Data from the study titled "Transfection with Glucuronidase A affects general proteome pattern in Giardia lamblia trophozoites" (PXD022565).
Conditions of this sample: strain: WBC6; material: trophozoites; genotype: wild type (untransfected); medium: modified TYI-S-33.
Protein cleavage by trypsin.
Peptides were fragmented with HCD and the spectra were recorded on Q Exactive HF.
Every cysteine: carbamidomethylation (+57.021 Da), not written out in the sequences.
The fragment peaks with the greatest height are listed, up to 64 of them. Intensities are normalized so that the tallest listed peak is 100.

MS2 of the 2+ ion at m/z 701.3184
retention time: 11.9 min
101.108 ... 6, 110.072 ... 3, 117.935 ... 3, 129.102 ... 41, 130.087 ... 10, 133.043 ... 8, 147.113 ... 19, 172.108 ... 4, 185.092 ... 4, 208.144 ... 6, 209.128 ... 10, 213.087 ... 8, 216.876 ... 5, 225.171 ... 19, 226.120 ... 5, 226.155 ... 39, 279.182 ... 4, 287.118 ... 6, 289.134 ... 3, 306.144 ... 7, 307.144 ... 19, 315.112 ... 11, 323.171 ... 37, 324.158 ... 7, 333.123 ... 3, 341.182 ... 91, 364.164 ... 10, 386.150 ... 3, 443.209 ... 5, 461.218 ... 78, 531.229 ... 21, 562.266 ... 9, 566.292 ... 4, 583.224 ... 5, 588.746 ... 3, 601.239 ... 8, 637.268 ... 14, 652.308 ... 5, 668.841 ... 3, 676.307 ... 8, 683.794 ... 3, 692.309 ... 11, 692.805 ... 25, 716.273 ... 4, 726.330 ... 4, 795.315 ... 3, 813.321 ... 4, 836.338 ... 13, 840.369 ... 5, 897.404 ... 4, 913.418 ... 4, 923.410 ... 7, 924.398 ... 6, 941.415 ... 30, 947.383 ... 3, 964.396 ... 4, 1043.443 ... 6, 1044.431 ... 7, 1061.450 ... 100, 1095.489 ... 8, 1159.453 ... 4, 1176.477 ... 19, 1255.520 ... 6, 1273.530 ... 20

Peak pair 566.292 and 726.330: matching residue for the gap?
The distance between the peaks is 160.038, which fits the residue mass of cysteine (C) with carbamidomethylation, 160.031.

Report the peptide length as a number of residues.
It contains 12 residues.

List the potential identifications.
KPDPQCNTPGCK [0.99]

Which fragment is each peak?
a1	101.108
y1-H2O	129.102
y1-NH3	130.087
imm(C(cam))	133.043
y1	147.113
int PD-CO	185.092
b2-H2O	208.144
b2-NH3	209.128
int PD	213.087
int PQ	226.120
b2	226.155
y2-H2O	289.134
y2	307.144
int PGC	315.112
b3-H2O	323.171
b3-NH3	324.158
b3	341.182
y3	364.164
int PQC	386.150
y4-H2O	443.209
y4	461.218
y9^2+	531.229
y5	562.266
b5	566.292
y10^2+	588.746
int PQCNT	601.239
y11^2+	637.268
y6	676.307
prec-H2O^2+	692.309
prec-NH3^2+	692.805
b6	726.330
y7	836.338
b7	840.369
a8	913.418
b8-H2O	923.410
b8	941.415
y8	964.396
y9-H2O	1043.443
y9-NH3	1044.431
y9	1061.450
b10	1095.489
y10-NH3	1159.453
y10	1176.477
b11	1255.520
y11	1273.530

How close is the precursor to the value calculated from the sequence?
The calculated m/z equals 701.3161; accordingly, the error equals +3.3 ppm.